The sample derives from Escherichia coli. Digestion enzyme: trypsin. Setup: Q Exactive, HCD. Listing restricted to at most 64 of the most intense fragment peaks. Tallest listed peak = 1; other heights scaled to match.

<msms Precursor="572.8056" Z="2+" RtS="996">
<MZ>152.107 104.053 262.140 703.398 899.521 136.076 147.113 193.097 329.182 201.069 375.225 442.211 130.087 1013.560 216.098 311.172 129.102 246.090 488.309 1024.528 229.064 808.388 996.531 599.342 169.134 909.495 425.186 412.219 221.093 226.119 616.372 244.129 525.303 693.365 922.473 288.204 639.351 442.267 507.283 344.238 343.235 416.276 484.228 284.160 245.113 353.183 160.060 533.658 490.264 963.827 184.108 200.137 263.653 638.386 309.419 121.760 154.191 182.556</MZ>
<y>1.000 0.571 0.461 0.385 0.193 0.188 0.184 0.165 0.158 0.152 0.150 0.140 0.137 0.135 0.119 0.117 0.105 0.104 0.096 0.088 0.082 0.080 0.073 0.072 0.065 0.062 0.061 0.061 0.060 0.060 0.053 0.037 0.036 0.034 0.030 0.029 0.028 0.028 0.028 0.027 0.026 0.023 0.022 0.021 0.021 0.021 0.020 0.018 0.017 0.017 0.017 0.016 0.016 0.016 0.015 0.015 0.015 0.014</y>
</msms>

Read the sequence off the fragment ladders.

From precursor m/z 572.8056 and charge 2+, the neutral mass comes to 1143.597 Da.

y ions read from the C-terminal end; the starting point is water plus a proton (19.018):
y1 147.113: +128.095 = K
y2 262.140: +115.027 = D
y3 375.225: +113.085 = L/I
y4 488.309: +113.084 = L/I
y5 616.372: +128.063 = Q
y6 703.398: +87.026 = S
y(n) 899.521: +196.123 = maybe P + V; order not shown
y(n) 1013.560: +114.039 = N
Going from the last y ion to the whole peptide (MH+): 131.04 = M

b series (read from the N-terminus; start 1.007, a proton):
b2 246.090: +245.083 = maybe M + N; order not shown
b(n) 442.211: +196.121 = maybe P + V; order not shown

Putting the steps together: MN<gap 196.121>SQLLDK. This is not a full sequence. L stands for leucine or isoleucine, which have the same mass.

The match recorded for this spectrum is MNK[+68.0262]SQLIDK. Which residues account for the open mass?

- K[+68.0262]: calculated 196.121, observed 196.121
The peptide's calculated mass is 1143.596 Da.

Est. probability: 99%
Peak assignments: 147.11 = y1 +K, 262.14 = y2 +D, 375.23 = y3 +I, 488.31 = y4 +L, 616.37 = y5 +Q, 703.40 = y6 +S, 899.52 = y7 +K[+68.0262], 1013.56 = y8 +N, 507.28 = y8^2, 246.09 = b2 +MN, 442.21 = b3 +K[+68.0262], 129.10 = y1-H2O, 130.09 = y1-NH3, 244.13 = y2-H2O, 245.11 = y2-NH3, 599.34 = y5-NH3, 996.53 = y8-NH3, 229.06 = b2-NH3, 425.19 = b3-NH3, 216.10 = internal-SQ, 284.16 = internal-K[+68.0262]S, 311.17 = internal-NK[+68.0262], 329.18 = internal-SQL, 412.22 = internal-K[+68.0262]SQ, 442.27 = internal-SQLI, 525.30 = internal-K[+68.0262]SQL, 104.05 = M immonium